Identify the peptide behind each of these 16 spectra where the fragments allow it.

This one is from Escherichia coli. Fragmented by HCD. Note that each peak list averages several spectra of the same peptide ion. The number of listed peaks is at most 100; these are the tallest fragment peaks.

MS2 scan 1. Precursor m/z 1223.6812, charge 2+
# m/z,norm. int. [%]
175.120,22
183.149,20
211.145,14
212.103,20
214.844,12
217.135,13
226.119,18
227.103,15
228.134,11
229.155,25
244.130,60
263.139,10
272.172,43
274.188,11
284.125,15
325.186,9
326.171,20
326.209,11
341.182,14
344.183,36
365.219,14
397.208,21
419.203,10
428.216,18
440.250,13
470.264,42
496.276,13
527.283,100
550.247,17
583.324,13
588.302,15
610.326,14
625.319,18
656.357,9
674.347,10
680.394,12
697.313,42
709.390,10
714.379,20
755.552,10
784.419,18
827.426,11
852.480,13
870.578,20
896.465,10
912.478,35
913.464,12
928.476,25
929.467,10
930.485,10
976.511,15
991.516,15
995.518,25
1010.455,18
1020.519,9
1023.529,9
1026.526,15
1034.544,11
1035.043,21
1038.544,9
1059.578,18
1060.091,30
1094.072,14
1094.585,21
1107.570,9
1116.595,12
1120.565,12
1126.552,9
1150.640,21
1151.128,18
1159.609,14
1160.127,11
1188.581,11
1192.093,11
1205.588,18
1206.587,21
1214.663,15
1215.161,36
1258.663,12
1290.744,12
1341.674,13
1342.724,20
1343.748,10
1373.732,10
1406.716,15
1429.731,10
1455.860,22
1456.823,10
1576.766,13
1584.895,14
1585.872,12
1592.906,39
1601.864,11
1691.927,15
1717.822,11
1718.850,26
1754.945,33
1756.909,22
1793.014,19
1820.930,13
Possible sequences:
  LTNPEVTVHLEVEDDRLLLIK (confidence 0.99)
Annotation:
* 755.552 = y6
* 870.578 = y7
* 991.516 = b9
* 1059.578 = y18 2+
* 1060.091 = y18 2+ isotope
* 1094.072 = b19 2+
* 1094.585 = b19 2+ isotope
* 1107.570 = y19-H2O 2+
* 1116.595 = y19 2+
* 1150.640 = b20 2+
* 1151.128 = b20 2+ isotope
* 1214.663 = precursor-H2O 2+
* 1215.161 = precursor-NH3 2+
* 1342.724 = y11
* 1343.748 = y11 isotope
* 1455.860 = y12
* 1576.766 = b14
* 1592.906 = y13
* 1691.927 = y14
* 1793.014 = y15

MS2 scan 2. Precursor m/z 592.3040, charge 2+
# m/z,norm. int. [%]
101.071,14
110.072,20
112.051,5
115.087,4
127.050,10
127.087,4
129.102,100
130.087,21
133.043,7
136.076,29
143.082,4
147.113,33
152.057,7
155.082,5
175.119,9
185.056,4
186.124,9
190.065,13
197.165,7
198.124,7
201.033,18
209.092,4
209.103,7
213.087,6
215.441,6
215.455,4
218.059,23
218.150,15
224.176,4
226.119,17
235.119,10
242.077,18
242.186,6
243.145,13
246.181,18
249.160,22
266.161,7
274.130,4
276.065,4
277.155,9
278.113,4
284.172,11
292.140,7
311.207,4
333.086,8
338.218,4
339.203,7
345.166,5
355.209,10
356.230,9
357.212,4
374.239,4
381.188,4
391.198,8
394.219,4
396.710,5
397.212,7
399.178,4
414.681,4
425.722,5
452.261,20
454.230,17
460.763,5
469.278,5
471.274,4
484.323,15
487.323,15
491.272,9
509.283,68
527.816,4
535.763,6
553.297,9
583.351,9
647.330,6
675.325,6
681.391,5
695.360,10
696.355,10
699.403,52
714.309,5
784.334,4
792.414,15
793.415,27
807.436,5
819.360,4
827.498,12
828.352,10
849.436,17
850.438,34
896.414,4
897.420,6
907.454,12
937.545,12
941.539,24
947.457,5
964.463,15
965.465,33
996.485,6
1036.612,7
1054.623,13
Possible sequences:
  LYNFHPQHK (confidence 0.99)
Annotation:
* 101.071 = imm. Q
* 110.072 = imm. H
* 129.102 = y1-H2O
* 130.087 = y1-NH3
* 136.076 = imm. Y
* 147.113 = y1
* 249.160 = a2
* 266.161 = y2-H2O
* 277.155 = b2
* 284.172 = y2
* 391.198 = b3
* 394.219 = y3-H2O
* 397.212 = y6 2+
* 399.178 = int(NFH)
* 454.230 = y7 2+
* 491.272 = y4-H2O
* 509.283 = y4
* 535.763 = y8 2+
* 647.330 = a5
* 675.325 = b5
* 793.415 = y6
* 907.454 = y7

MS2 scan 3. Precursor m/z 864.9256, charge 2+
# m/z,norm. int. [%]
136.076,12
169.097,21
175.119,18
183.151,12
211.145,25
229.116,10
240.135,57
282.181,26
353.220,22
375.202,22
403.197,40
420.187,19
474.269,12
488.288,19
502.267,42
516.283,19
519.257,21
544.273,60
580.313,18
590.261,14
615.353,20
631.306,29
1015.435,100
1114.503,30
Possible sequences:
  LPAAYVVPGDDSPGENK (confidence 0.99)
Annotation:
* 136.076 = imm. Y
* 169.097 = int(PA)
* 183.151 = a2
* 211.145 = b2
* 240.135 = int(PAA)
* 282.181 = b3
* 353.220 = b4
* 403.197 = int(PAAY)
* 488.288 = a5
* 502.267 = int(PAAYV)
* 516.283 = b5
* 544.273 = y5
* 615.353 = b6
* 631.306 = y6
* 1015.435 = y10
* 1114.503 = y11

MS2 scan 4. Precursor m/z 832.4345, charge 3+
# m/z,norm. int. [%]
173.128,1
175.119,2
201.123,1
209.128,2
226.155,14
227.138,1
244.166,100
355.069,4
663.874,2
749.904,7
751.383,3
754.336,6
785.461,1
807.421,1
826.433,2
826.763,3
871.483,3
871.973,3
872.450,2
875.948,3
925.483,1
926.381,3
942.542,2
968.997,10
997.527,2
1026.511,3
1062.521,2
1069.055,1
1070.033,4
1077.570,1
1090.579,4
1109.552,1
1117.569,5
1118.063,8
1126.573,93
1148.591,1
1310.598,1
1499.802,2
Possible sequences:
  LSDSVHDGDRVEIYRPLIADPK (confidence 0.90)
Annotation:
* 173.128 = a2
* 201.123 = b2
* 226.155 = y2-H2O
* 227.138 = y2-NH3
* 244.166 = y2
* 754.336 = b7
* 785.461 = y13 2+
* 826.433 = precursor-H2O 3+
* 826.763 = precursor-NH3 3+
* 871.483 = y15 2+
* 871.973 = y15 2+ isotope
* 926.381 = b9
* 997.527 = y17 2+
* 1069.055 = b19 2+
* 1090.579 = y19 2+
* 1117.569 = b20-H2O 2+
* 1118.063 = b20-NH3 2+
* 1126.573 = b20 2+
* 1310.598 = b12

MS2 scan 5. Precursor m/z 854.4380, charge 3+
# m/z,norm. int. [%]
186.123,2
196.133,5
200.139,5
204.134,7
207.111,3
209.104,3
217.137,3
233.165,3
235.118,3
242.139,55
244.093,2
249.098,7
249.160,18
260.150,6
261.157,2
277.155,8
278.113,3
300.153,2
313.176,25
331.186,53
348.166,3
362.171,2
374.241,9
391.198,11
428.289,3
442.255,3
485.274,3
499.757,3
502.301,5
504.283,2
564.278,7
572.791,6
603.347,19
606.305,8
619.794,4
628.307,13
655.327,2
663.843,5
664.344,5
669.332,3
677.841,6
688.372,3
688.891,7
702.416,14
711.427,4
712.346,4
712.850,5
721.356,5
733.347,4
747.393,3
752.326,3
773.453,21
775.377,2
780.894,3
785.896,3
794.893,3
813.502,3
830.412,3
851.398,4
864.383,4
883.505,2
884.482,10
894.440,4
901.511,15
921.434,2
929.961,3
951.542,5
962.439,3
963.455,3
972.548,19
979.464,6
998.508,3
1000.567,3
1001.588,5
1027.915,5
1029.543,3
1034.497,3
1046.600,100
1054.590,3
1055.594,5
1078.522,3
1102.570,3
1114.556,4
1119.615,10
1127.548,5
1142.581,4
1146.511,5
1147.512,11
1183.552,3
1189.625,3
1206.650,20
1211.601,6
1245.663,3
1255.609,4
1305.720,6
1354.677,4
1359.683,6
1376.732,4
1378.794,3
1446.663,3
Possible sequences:
  LYNLKDHNEQ[Deamidated]VSFAQAVTQGLGK (confidence 0.50)
  LYNLKDHN[Deamidated]EQVSFAQAVTQGLGK (confidence 0.30)
  LYNLKDHNEQVSFAQ[Deamidated]AVTQGLGK (confidence 0.20)
The fragments leave the site open.
Annotation for the leading candidate:
* 186.123 = y2-H2O
* 204.134 = y2
* 249.160 = a2
* 277.155 = b2
* 374.241 = y4
* 391.198 = b3
* 442.255 = y9-H2O 2+
* 485.274 = y5-NH3
* 499.757 = b8 2+
* 502.301 = y5
* 504.283 = b4
* 564.278 = b9 2+
* 603.347 = y6
* 619.794 = b10-H2O 2+
* 669.332 = b11-H2O 2+
* 702.416 = y7
* 712.850 = b12-H2O 2+
* 773.453 = y8
* 883.505 = y9-H2O
* 901.511 = y9
* 972.548 = y10
* 998.508 = b8
* 1119.615 = y11
* 1127.548 = b9
* 1189.625 = y12-NH3
* 1206.650 = y12
* 1305.720 = y13

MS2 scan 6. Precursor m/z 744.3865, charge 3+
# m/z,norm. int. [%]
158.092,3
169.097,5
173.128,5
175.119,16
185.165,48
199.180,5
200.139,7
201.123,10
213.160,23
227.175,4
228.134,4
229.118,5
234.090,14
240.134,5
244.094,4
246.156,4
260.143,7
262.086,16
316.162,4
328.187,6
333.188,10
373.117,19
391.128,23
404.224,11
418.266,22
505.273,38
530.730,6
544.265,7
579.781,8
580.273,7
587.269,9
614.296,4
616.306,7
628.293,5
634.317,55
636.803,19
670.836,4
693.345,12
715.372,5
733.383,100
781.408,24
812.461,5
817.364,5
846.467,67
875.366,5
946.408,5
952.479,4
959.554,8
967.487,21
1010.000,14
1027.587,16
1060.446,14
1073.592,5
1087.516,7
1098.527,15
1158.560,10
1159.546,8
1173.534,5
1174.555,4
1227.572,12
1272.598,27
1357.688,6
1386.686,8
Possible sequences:
  LVDQSLRC[Carbamidomethyl]DANIIVETASAR (confidence 0.99)
Annotation:
* 158.092 = y1-NH3
* 173.128 = int(SL-CO)
* 175.119 = y1
* 185.165 = a2
* 199.180 = int(II-CO)
* 200.139 = int(NI-CO)
* 201.123 = int(SL)
* 213.160 = b2
* 227.175 = int(II)
* 228.134 = int(NI)
* 229.118 = int(VE)
* 244.094 = int(DQ)
* 246.156 = y2
* 316.162 = y3-NH3
* 328.187 = b3
* 333.188 = y3
* 404.224 = y4
* 505.273 = y5
* 544.265 = b9 2+
* 579.781 = b10 2+
* 580.273 = b10 2+ isotope
* 616.306 = y6-H2O
* 628.293 = b11-NH3 2+
* 634.317 = y6
* 636.803 = b11 2+
* 693.345 = b12 2+
* 715.372 = y7-H2O
* 733.383 = y7
* 812.461 = b7
* 846.467 = y8
* 952.479 = y17 2+
* 959.554 = y9
* 1010.000 = y18 2+
* 1073.592 = y10
* 1087.516 = b9
* 1158.560 = b10
* 1159.546 = b10 isotope
* 1272.598 = b11

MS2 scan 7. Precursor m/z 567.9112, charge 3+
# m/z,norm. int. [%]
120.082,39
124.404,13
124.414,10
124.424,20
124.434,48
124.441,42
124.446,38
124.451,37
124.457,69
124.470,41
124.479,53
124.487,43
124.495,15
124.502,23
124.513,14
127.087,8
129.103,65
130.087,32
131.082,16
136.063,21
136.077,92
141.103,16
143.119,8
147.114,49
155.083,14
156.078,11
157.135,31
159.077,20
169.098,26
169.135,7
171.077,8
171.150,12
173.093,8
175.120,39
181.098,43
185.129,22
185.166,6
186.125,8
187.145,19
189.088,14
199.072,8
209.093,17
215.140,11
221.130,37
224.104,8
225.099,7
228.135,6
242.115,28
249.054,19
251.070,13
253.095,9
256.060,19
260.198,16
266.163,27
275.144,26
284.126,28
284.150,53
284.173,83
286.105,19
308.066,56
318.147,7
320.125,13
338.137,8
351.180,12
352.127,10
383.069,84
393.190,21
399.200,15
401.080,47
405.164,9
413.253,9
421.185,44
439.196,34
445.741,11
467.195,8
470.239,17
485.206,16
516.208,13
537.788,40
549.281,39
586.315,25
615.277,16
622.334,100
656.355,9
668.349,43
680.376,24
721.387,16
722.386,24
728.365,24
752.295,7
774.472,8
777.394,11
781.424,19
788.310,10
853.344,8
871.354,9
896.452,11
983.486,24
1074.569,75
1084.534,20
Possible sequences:
  MAS[Phospho]TFTSDTLPADHK (confidence 0.65)
  MAST[Phospho]FTSDTLPADHK (confidence 0.30)
The fragments leave the site open.
Annotation for the leading candidate:
* 120.082 = imm. F
* 129.103 = y1-H2O
* 130.087 = y1-NH3
* 147.114 = y1
* 266.163 = y2-H2O
* 275.144 = y5-H2O 2+
* 284.150 = y5 2+
* 284.173 = y2
* 399.200 = y3
* 470.239 = y4
* 549.281 = y5-H2O
* 680.376 = y6
* 781.424 = y7
* 896.452 = y8
* 983.486 = y9
* 1084.534 = y10

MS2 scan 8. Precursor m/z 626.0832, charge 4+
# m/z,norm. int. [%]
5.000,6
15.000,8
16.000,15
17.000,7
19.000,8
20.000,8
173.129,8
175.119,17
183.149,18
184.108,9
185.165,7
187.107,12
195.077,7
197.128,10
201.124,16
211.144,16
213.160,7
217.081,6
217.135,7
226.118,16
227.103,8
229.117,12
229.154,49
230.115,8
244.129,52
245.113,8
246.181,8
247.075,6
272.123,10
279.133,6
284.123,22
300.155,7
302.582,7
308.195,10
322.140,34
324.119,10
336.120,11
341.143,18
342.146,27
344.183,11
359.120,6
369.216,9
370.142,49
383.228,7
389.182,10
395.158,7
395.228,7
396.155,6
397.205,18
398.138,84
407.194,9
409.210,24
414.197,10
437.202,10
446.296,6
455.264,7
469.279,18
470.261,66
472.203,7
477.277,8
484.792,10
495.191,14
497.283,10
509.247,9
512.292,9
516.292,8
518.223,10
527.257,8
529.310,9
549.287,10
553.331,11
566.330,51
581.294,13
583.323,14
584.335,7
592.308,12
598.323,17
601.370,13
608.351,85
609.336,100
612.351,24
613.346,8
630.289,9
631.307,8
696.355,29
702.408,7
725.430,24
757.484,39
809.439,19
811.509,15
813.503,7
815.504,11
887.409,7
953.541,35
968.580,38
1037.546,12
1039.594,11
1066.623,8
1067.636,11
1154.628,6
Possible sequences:
  MDAAGLAWAIYDGVVPNPTITVVK (confidence 0.90)
Annotation:
* 173.129 = y3 2+
* 229.154 = y2-NH3
* 246.181 = y2
* 247.075 = b2
* 446.296 = y4
* 484.792 = y9 2+
* 630.289 = b7
* 757.484 = y7
* 887.409 = b9
* 968.580 = y9
* 1067.636 = y10

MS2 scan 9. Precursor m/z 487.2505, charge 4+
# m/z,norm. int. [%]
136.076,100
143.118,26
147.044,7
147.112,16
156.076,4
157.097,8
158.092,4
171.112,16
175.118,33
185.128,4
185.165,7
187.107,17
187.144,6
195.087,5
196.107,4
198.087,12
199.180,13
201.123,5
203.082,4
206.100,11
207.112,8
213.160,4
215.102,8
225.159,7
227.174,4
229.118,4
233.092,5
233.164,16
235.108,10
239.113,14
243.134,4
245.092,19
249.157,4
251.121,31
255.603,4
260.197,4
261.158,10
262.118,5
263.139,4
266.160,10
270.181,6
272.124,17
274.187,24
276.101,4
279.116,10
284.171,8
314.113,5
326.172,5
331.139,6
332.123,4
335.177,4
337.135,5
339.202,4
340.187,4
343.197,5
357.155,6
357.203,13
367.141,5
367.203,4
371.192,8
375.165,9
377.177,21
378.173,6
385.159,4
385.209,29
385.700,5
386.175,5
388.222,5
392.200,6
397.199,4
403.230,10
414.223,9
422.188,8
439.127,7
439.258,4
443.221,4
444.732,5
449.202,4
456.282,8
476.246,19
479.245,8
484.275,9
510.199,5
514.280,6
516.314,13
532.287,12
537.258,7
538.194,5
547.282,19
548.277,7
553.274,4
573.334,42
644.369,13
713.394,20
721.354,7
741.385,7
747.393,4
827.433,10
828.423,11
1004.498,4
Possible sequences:
  MFLIN[Deamidated]GHKQESLAVSDR (confidence 0.99)
Annotation:
* 158.092 = y1-NH3
* 175.118 = y1
* 251.121 = a2
* 279.116 = b2
* 377.177 = y3
* 392.200 = b3
* 476.246 = y4
* 547.282 = y5
* 548.277 = y5 isotope
* 721.354 = y13 2+
* 747.393 = y7
* 1004.498 = y9

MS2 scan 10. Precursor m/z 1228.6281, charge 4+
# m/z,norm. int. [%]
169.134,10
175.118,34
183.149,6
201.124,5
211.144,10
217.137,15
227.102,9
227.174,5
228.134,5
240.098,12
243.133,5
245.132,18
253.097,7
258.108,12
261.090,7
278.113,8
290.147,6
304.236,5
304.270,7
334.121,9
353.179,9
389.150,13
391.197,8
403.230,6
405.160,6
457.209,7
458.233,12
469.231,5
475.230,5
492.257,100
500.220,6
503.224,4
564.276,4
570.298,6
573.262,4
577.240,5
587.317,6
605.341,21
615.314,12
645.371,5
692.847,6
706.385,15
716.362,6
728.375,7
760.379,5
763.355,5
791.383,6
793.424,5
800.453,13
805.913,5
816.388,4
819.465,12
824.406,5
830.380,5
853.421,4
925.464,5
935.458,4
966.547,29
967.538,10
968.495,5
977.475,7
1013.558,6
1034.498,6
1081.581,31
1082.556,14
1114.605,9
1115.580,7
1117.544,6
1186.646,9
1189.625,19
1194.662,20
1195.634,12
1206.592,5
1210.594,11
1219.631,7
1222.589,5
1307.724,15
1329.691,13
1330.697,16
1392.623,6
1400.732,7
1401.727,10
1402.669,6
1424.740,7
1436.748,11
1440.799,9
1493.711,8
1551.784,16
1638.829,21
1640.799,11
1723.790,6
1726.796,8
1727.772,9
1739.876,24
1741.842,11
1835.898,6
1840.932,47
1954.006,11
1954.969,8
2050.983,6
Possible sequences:
  LNDC[Carbamidomethyl]DTNVASKAAVAFLGTAIDAAHTNVLALQSSAAGSATNVGVQILDR (confidence 0.60)
Annotation:
* 175.118 = y1
* 228.134 = b2
* 290.147 = y2
* 403.230 = y3
* 800.453 = y7
* 830.380 = b16-H2O 2+
* 935.458 = y19-NH3 2+
* 1013.558 = y9
* 1114.605 = y10
* 1115.580 = b22-H2O 2+
* 1195.634 = b24 2+
* 1329.691 = y13
* 1330.697 = y13 isotope
* 1400.732 = y14
* 1401.727 = y14 isotope
* 1954.969 = y40 2+

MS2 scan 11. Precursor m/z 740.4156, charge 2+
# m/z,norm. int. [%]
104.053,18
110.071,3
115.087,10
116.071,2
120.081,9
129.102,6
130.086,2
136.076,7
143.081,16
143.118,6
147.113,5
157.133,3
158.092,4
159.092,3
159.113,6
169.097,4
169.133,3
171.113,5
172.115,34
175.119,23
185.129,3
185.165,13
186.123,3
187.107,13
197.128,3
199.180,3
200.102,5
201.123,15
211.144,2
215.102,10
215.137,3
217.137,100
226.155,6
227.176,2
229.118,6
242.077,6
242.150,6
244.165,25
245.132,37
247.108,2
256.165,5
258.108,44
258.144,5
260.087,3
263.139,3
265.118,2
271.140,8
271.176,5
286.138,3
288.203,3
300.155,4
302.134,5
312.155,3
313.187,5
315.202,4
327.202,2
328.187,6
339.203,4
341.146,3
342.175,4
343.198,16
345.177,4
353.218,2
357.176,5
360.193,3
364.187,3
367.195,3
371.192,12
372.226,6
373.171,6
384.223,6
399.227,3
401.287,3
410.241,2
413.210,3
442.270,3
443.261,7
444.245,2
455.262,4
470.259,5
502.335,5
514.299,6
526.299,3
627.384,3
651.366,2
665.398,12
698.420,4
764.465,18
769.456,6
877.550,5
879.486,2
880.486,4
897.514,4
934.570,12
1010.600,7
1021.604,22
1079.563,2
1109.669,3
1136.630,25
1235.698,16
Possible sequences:
  MLVDSGIVYTLLR (confidence 0.99)
Annotation:
* 104.053 = imm. M
* 136.076 = imm. Y
* 158.092 = y1-NH3
* 175.119 = y1
* 217.137 = a2
* 242.077 = int(DSG-H2O)
* 245.132 = b2
* 258.144 = int(SGI)
* 260.087 = int(DSG)
* 271.176 = y2-NH3
* 288.203 = y2
* 302.134 = int(VDS)
* 328.187 = int(LVD)
* 364.187 = int(VYT)
* 373.171 = int(DSGI)
* 401.287 = y3
* 502.335 = y4
* 665.398 = y5
* 764.465 = y6
* 877.550 = y7
* 934.570 = y8
* 1021.604 = y9
* 1136.630 = y10
* 1235.698 = y11

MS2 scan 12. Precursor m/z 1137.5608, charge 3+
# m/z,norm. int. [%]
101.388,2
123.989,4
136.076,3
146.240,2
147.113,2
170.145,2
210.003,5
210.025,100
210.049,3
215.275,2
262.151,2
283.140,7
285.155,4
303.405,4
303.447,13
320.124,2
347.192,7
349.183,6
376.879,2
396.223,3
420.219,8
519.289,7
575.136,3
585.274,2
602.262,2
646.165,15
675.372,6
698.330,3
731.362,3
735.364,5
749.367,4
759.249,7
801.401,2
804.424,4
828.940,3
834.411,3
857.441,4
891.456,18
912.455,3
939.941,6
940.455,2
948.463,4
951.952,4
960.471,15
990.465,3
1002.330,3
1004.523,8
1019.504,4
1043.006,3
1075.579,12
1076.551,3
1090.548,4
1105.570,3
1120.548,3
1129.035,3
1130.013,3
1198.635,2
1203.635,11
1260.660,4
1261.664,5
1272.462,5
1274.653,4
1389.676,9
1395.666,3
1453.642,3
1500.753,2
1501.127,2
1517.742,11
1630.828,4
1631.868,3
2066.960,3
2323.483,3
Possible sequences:
  M[Oxidation]LVLGN[Deamidated]TAADGIRC[Carbamidomethyl]YGAIQDAQALSEGVVASSR (confidence 0.90)
Annotation:
* 136.076 = imm. Y
* 262.151 = y2
* 349.183 = y3
* 420.219 = y4
* 519.289 = y5
* 675.372 = y7
* 804.424 = y8
* 891.456 = y9
* 1004.523 = y10
* 1075.579 = y11
* 1203.635 = y12
* 1274.653 = y13
* 1389.676 = y14
* 1500.753 = y15-NH3
* 1517.742 = y15
* 1630.828 = y16

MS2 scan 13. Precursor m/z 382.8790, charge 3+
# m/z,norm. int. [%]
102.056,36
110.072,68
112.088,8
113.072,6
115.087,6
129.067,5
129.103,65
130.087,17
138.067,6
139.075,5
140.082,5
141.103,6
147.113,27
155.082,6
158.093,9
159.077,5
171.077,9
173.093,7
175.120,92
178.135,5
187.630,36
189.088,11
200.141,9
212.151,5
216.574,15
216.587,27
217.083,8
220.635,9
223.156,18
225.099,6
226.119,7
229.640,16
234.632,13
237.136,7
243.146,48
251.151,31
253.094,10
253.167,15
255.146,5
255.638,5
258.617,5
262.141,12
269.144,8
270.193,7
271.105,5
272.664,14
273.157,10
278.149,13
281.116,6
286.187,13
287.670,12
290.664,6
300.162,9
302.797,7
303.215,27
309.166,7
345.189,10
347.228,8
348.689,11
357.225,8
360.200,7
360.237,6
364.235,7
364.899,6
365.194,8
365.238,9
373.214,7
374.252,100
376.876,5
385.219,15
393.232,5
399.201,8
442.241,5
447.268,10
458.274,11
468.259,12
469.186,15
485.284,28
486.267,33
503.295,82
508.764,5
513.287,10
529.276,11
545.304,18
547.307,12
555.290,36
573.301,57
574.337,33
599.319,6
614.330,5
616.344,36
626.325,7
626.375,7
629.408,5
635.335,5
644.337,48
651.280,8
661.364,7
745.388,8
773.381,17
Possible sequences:
  LRDTSAEAKR (confidence 0.99)
Annotation:
* 102.056 = imm. E
* 112.088 = imm. R-NH3
* 158.093 = y1-NH3
* 159.077 = int(SA)
* 171.077 = int(TS-H2O)
* 175.120 = y1
* 187.630 = y3 2+
* 189.088 = int(TS)
* 200.141 = int(AK)
* 217.083 = int(DT)
* 234.632 = b4-H2O 2+
* 243.146 = y4-H2O 2+
* 253.167 = b2-NH3
* 270.193 = b2
* 278.149 = b5-H2O 2+
* 286.187 = y2-NH3
* 287.670 = y5 2+
* 303.215 = y2
* 345.189 = y9 3+
* 357.225 = a3
* 374.252 = y3
* 376.876 = precursor-H2O 3+
* 385.219 = b3
* 458.274 = a4
* 468.259 = b4-H2O
* 485.284 = y4-H2O
* 486.267 = b4
* 503.295 = y4
* 508.764 = y9-NH3 2+
* 545.304 = a5
* 555.290 = b5-H2O
* 573.301 = b5
* 574.337 = y5
* 616.344 = a6
* 626.325 = b6-H2O
* 644.337 = b6
* 661.364 = y6
* 745.388 = y7-NH3
* 773.381 = b7

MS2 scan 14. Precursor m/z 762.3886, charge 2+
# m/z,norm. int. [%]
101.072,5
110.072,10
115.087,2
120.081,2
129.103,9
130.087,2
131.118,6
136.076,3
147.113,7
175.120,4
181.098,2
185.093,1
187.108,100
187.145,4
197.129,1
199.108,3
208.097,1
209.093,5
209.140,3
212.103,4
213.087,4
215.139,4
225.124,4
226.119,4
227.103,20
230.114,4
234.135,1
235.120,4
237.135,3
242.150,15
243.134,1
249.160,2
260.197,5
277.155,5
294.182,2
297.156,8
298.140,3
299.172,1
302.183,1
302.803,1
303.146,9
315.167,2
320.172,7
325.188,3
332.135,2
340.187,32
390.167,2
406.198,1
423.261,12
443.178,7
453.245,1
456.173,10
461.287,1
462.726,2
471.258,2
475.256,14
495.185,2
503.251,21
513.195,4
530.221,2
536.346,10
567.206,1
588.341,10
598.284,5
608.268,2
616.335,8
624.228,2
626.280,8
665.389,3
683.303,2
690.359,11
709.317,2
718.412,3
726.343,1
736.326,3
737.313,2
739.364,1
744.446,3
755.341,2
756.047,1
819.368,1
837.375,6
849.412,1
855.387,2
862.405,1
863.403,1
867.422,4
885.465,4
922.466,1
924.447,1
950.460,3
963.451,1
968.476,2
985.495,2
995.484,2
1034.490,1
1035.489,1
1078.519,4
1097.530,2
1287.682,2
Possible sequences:
  LQPDQDGIGATLQPA (confidence 0.90)
Annotation:
* 101.072 = imm. Q
* 187.108 = y2
* 212.103 = int(GAT-H2O)
* 225.124 = b2-NH3
* 230.114 = int(GAT)
* 242.150 = b2
* 297.156 = y3-H2O
* 298.140 = y3-NH3
* 299.172 = int(GIGA)
* 315.167 = y3
* 456.173 = int(PDQD)
* 513.195 = int(PDQDG)
* 626.280 = int(PDQDGI)
* 736.326 = b7-H2O
* 737.313 = b7-NH3
* 849.412 = b8-H2O
* 867.422 = b8
* 924.447 = b9
* 995.484 = b10
* 1078.519 = b11-H2O

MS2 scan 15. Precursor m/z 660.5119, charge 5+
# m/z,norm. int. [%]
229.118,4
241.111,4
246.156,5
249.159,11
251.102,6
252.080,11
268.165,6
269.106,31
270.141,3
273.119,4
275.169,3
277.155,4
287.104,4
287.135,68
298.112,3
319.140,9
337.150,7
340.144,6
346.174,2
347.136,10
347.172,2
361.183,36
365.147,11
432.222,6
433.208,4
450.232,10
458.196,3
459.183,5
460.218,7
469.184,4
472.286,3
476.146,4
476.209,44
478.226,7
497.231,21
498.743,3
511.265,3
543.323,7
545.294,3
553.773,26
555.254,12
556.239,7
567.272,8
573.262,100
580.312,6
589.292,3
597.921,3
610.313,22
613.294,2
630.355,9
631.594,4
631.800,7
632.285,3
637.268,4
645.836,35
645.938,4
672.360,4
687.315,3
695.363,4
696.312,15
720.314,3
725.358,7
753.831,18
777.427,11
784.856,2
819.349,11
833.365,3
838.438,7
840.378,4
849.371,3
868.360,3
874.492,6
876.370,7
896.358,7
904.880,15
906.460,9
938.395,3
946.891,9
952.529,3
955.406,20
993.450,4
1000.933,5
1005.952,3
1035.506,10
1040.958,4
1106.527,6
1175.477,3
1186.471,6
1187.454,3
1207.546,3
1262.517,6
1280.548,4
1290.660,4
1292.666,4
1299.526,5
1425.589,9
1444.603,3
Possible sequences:
  MHAEGRPVDILAVTGNMDEEHRTWFC[Carbamidomethyl]AR (confidence 0.99)
Annotation:
* 241.111 = a2
* 246.156 = y2
* 269.106 = b2
* 273.119 = int(TGN)
* 340.144 = b3
* 469.184 = b4
* 497.231 = b9 2+
* 498.743 = y7 2+
* 553.773 = b10 2+
* 567.272 = y8 2+
* 610.313 = b11 2+
* 631.800 = y9 2+
* 637.268 = y15 3+
* 645.836 = b12 2+
* 687.315 = y10-H2O 2+
* 695.363 = b13 2+
* 696.312 = y10 2+
* 753.831 = y11 2+
* 819.349 = y12 2+
* 840.378 = y6
* 876.370 = y13 2+
* 896.358 = y14-NH3 2+
* 904.880 = y14 2+
* 946.891 = y15-NH3 2+
* 955.406 = y15 2+
* 993.450 = b9
* 1106.527 = b10
* 1290.660 = b12

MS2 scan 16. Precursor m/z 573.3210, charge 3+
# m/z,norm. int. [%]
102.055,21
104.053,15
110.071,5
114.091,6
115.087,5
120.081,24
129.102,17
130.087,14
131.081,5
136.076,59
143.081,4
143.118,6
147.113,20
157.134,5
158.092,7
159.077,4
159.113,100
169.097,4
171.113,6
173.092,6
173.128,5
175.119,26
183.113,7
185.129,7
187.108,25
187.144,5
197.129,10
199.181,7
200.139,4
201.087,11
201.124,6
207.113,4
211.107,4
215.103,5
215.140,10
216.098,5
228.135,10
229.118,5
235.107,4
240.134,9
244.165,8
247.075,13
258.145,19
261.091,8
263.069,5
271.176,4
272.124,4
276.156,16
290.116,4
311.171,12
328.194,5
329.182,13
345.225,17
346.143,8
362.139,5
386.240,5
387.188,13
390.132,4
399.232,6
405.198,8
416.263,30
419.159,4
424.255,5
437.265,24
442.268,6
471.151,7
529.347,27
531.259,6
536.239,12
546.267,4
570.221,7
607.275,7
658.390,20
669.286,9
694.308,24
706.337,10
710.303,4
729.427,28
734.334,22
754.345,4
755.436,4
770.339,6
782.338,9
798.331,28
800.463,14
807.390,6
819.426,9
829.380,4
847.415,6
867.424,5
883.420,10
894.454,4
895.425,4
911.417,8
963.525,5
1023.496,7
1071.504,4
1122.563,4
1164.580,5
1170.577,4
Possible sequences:
  LNTLLAEYAAELAGIR (confidence 0.99)
Annotation:
* 102.055 = imm. E
* 136.076 = imm. Y
* 158.092 = y1-NH3
* 175.119 = y1
* 200.139 = a2
* 211.107 = b2-NH3
* 228.135 = b2
* 271.176 = y2-NH3
* 272.124 = int(AAE)
* 311.171 = b3-H2O
* 329.182 = b3
* 345.225 = y3
* 399.232 = y4-NH3
* 416.263 = y4
* 424.255 = b4-H2O
* 442.268 = b4
* 529.347 = y5
* 658.390 = y6
* 729.427 = y7
* 755.436 = b7
* 800.463 = y8
* 963.525 = y9